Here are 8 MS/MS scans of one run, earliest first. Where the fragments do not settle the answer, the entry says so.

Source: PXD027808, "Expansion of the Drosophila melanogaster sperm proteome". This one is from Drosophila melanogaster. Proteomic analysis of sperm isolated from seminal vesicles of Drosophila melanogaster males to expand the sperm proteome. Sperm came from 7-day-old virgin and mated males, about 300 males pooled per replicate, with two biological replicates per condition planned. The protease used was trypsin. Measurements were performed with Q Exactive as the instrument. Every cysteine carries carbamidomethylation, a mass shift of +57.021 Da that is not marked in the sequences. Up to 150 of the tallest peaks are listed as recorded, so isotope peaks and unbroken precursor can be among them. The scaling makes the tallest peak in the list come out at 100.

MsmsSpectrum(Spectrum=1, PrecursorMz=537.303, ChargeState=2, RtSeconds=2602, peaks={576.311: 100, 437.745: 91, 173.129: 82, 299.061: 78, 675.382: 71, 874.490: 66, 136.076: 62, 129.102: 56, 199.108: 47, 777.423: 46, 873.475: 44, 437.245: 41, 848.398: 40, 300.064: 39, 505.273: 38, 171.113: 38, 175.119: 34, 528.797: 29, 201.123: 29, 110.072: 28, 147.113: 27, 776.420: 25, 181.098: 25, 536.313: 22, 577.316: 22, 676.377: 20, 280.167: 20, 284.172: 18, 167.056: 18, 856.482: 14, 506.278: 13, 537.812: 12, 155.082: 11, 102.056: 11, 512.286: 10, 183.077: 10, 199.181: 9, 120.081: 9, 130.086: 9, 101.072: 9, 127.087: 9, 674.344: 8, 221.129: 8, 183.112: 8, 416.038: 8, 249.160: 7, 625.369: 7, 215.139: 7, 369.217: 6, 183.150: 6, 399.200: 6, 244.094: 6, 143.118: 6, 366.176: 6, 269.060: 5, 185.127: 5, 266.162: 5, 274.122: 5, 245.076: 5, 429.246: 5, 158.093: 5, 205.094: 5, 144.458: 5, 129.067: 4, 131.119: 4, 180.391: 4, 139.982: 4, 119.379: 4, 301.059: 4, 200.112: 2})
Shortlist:
1. SLPTVAGSSVR - probable, 95%
Modified residues: none
Calculated monoisotopic mass: 1072.5877 Da
Residues whose order the peaks leave open: S1-L2, G7-V10
Peak labels: 158.093 y1-NH3, 173.129 a2, 175.119 y1, 183.112 b2-H2O, 201.123 b2, 280.167 b3-H2O, 437.245 y9++, 505.273 y5, 506.278 y5 M+1, 576.311 y6, 577.316 y6 M+1, 675.382 y7, 776.420 y8, 873.475 y9

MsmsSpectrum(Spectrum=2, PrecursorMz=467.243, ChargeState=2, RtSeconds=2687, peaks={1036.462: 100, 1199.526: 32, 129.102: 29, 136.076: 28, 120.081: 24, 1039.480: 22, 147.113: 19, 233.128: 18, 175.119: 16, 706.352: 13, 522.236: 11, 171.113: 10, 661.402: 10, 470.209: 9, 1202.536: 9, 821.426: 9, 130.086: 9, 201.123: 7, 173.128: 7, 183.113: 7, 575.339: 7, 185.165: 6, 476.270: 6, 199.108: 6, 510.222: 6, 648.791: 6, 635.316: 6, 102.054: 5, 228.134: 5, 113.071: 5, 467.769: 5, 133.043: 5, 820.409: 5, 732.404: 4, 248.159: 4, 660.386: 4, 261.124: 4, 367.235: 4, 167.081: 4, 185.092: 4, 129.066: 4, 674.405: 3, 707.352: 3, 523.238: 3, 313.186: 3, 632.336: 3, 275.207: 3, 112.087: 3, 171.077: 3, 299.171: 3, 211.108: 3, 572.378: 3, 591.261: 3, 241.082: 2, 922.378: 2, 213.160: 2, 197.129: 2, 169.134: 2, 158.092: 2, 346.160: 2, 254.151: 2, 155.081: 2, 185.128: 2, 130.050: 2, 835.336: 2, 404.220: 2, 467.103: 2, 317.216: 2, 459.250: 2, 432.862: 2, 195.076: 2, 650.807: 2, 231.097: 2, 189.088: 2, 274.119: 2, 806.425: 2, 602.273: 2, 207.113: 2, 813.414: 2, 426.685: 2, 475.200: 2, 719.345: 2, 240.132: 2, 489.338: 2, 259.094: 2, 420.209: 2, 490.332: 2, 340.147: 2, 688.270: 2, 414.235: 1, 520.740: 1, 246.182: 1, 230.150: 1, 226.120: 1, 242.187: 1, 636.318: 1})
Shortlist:
1. LNAIESMR - probable, 85%
Modified residues: none
Calculated monoisotopic mass: 932.4750 Da
From protein: Megalin, isoform A (mgl, A8JTM7)
Position in protein: 4404-4411
Species: Drosophila melanogaster
Residues whose order the peaks leave open: L1-N2, E5-M7
Peak labels: 102.054 E immonium, 112.087 R-NH3 immonium, 158.092 y1-NH3, 175.119 y1, 211.108 b2-NH3, 228.134 b2, 299.171 b3, 522.236 y4, 523.238 y4 M+1, 635.316 y5, 636.318 y5 M+1, 706.352 y6, 707.352 y6 M+1

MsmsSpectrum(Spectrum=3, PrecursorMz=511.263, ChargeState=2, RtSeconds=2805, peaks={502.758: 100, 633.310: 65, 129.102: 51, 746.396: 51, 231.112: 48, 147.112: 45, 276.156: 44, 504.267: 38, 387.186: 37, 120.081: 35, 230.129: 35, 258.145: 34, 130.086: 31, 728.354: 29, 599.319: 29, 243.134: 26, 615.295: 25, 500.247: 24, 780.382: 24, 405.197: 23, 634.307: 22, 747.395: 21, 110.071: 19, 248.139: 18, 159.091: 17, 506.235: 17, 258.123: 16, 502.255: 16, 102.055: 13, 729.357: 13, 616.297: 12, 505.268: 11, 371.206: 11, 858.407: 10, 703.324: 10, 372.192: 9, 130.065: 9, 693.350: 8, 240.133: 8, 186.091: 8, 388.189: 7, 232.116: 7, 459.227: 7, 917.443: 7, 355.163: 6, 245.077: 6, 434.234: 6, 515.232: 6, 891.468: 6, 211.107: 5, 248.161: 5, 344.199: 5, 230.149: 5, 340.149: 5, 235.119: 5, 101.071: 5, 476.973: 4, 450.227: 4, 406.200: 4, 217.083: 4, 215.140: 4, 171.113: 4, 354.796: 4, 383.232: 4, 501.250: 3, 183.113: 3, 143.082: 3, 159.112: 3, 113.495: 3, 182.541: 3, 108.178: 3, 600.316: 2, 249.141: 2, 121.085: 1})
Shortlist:
1. QFIEVEEK - confident, 98%
Modified residues: none
Calculated monoisotopic mass: 1020.5128 Da
From protein: arginine kinase (Argk3, Q9VF23)
Position in protein: 237-244
Species: Drosophila melanogaster
Residues whose order the peaks leave open: Q1-F2
Peak labels: 101.071 a1, 102.055 E immonium, 120.081 F immonium, 121.085 F immonium M+1, 129.102 y1-H2O, 130.086 y1-NH3, 147.112 y1, 215.140 IE-CO internal, 243.134 IE internal, 248.139 a2, 249.141 a2 M+1, 258.123 b2-H2O, 258.145 y2-H2O, 276.156 y2, 371.206 b3-H2O, 372.192 b3-NH3, 387.186 y3-H2O, 388.189 y3-H2O M+1, 405.197 y3, 406.200 y3 M+1, 500.247 b4-H2O, 501.250 b4-H2O M+1, 502.255 p-H2O++, 502.758 p-NH3++, 504.267 y4, 505.268 y4 M+1, 599.319 b5-H2O, 615.295 y5-H2O, 616.297 y5-H2O M+1, 633.310 y5, 728.354 b6-H2O, 729.357 b6-H2O M+1, 746.396 y6, 747.395 y6 M+1

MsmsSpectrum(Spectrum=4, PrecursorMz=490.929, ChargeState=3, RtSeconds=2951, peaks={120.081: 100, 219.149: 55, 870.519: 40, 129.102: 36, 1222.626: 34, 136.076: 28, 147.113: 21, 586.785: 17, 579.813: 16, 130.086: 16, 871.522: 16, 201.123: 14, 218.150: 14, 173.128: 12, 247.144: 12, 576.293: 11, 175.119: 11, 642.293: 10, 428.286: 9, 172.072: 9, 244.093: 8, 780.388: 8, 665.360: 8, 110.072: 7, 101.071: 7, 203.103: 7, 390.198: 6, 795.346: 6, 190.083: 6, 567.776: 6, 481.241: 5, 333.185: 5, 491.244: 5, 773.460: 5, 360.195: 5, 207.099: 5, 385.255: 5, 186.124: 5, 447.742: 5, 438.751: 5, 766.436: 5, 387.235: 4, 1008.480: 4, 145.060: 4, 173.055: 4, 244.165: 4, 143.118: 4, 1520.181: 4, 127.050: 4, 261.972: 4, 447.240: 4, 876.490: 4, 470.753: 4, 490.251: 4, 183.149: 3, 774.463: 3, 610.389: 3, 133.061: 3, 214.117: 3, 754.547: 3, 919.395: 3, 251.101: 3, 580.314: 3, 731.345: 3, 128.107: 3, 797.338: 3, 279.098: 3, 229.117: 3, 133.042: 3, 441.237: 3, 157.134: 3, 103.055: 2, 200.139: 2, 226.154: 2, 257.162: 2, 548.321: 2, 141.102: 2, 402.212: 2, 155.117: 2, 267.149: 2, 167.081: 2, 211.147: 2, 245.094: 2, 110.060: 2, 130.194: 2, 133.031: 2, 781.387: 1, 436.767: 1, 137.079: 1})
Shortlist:
1. DQM(ox)PLPPKYPIR - possible, 55%
Peak labels: 101.071 Q immonium, 136.076 Y immonium, 137.079 Y immonium M+1, 175.119 y1, 244.093 b2, 245.094 b2 M+1, 385.255 y3, 387.235 y6++, 548.321 y4, 773.460 y6, 774.463 y6 M+1, 870.519 y7, 871.522 y7 M+1

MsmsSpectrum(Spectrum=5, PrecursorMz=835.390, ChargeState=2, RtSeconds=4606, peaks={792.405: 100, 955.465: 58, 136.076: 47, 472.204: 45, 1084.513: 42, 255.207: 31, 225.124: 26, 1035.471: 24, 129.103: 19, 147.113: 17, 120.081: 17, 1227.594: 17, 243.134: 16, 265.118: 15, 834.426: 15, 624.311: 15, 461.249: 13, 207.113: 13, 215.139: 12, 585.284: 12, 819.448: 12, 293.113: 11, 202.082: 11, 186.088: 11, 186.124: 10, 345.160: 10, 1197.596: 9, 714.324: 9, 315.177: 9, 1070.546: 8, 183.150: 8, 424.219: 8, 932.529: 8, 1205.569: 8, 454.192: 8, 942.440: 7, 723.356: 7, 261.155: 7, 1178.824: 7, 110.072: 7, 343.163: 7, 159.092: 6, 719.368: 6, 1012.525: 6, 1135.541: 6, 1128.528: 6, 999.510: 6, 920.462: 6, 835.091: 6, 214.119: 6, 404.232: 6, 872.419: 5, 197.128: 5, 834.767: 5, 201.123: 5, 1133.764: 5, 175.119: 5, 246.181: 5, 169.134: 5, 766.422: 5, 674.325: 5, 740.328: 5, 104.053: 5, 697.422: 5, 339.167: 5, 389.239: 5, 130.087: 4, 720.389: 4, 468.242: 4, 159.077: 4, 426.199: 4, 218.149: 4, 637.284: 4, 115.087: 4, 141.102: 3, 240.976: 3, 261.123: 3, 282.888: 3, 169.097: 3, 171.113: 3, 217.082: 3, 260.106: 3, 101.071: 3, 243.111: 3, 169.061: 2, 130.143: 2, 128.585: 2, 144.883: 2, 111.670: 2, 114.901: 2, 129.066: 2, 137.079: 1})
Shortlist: unidentified

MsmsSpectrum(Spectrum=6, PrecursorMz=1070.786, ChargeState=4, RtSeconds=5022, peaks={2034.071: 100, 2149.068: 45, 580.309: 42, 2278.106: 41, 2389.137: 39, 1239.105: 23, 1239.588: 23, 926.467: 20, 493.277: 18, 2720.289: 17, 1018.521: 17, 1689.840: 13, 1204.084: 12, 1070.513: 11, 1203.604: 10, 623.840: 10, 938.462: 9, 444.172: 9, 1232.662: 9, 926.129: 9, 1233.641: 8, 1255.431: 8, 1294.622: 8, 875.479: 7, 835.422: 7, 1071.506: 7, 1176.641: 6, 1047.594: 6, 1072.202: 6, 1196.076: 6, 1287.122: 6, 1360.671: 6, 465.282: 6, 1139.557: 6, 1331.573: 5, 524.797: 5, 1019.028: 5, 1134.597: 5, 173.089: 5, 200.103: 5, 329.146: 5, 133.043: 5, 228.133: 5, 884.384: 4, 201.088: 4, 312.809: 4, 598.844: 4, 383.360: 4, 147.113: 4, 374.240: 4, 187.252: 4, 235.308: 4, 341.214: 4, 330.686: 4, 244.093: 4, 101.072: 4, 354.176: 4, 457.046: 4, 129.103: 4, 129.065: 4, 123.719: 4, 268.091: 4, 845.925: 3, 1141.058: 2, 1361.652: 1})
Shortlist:
1. GGAPPLSPQQSLVQAEDQAQEDPIDQSLHQAQSEVLNQVK - probable, 90%
Modified residues: none
Calculated monoisotopic mass: 4279.0993 Da
From protein: GH11711p (CG17093, Q9VKT1)
Position in protein: 334-373
Species: Drosophila melanogaster
Residues whose order the peaks leave open: G1-L6, P8-V13, Q14-E16, D17-Q18, P23-N37, Q38-V39
Peak labels: 101.072 Q immonium, 129.065 GA internal, 129.103 y1-H2O, 147.113 y1, 200.103 QA internal, 201.088 AE internal, 228.133 VQ internal, 244.093 DQ internal, 329.146 QAE internal, 354.176 PQQ internal, 374.240 y3, 444.172 QAED internal, 465.282 a6, 493.277 b6, 580.309 b7, 1139.557 y20++, 1203.604 y21++, 1232.662 b13, 1239.105 y22++, 1294.622 y23-NH3++, 1360.671 y24++, 2034.071 y18, 2149.068 y19, 2278.106 y20, 2389.137 y21-NH3, 2720.289 y24

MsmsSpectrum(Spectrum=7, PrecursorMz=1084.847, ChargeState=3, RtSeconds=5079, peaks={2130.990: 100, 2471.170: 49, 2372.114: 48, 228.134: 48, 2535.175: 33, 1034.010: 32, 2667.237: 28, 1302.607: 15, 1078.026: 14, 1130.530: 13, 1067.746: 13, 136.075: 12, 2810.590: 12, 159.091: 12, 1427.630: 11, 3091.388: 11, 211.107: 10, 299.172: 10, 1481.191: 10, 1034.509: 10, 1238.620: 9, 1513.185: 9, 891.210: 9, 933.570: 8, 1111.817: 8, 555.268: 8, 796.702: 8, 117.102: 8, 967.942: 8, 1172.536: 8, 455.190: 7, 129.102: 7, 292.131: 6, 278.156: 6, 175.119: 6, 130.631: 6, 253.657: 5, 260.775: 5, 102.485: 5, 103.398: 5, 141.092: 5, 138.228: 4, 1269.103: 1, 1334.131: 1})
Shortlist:
1. VQATWMYLEPIFSSPDIQQQM(ox)PEEGRR - possible, 55%
Peak labels: 136.075 Y immonium, 159.091 W immonium, 175.119 y1, 211.107 b2-NH3, 228.134 b2, 299.172 b3, 1130.530 y19++, 1334.131 y22++, 1513.185 y25++, 2130.990 y18, 2667.237 y22

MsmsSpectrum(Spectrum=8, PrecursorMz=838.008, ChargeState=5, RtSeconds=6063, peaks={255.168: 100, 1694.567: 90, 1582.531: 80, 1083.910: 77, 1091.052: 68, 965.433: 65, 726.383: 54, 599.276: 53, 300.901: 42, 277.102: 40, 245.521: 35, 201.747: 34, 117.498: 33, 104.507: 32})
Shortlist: none found